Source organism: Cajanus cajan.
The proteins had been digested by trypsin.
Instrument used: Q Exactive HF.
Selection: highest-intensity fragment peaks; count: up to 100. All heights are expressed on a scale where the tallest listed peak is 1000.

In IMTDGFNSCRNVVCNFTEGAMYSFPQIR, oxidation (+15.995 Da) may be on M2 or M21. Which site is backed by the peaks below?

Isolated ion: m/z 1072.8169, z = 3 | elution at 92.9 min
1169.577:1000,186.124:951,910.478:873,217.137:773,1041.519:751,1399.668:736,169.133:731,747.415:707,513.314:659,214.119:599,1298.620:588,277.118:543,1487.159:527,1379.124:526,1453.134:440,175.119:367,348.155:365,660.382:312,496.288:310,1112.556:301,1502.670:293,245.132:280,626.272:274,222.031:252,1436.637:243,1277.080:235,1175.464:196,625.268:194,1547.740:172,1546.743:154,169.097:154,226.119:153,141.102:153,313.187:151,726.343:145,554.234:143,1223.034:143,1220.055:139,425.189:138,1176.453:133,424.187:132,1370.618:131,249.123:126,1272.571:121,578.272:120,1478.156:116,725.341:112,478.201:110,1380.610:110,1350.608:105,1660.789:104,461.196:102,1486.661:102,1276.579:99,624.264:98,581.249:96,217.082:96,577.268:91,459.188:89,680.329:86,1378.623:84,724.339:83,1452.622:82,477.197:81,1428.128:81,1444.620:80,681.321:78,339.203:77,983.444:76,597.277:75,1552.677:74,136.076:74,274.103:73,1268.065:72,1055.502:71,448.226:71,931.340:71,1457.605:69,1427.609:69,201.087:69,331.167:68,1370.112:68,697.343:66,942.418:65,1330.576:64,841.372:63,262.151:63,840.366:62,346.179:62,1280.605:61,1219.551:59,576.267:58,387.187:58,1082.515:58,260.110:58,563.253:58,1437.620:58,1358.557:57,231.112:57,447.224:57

M2 is the site: IM[Oxidation]TDGFNSCRNVVCNFTEGAMYSFPQIR. The ions y8 at 1041.519, y10 at 1169.577 and y12 at 1399.668 fit M2 and not M21.

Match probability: 99%
Ions assigned:
mz,ion
136.076,imm(Y)
175.119,y1
274.103,TDG internal
313.187,NVV internal
339.203,PQI internal
459.188,b4-H2O
461.196,NSCR internal
477.197,b4
496.288,y4-NH3
513.314,y4
660.382,y5
747.415,y6
910.478,y7
1041.519,y8
1112.556,y9
1169.577,y10
1280.605,y11-H2O
1298.620,y11
1370.618,y24 2+
1399.668,y12
1428.128,y25 2+
1436.637,b13-NH3
1546.743,y13
1547.740,y13 isotope
1660.789,y14